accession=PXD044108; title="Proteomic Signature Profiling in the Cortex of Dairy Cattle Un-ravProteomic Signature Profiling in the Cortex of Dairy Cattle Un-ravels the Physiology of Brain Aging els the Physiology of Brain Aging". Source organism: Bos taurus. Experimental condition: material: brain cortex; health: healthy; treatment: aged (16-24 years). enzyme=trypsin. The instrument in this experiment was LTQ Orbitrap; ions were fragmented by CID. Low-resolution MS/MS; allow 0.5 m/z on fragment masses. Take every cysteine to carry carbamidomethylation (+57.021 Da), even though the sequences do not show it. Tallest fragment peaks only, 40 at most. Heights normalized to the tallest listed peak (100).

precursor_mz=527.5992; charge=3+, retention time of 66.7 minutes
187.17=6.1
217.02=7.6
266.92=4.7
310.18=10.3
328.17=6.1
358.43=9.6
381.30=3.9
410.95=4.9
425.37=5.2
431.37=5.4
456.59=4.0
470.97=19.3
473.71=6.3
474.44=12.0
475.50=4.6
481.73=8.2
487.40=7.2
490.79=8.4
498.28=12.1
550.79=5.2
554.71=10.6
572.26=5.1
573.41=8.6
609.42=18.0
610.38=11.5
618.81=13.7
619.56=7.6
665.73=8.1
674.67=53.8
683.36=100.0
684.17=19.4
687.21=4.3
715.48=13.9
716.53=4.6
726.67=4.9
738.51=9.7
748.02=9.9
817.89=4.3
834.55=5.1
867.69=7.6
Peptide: TLEHHENFVEVAR
Chance of being right: 99%
Elemental formula: C69H105N21O22 | Error: +0.9 ppm | Matched intensity: 36% | Residues whose order the peaks leave open: T1-L2, E3-H4, H5-E6, V11-R13
Fragment matches: 187.17 a2+; 431.37 b7++; 474.44 y4+; 475.50 y4+ isotope; 550.79 y9++; 554.71 b9++; 573.41 y5+; 618.81 b10++; 683.36 y11++; 834.55 y7+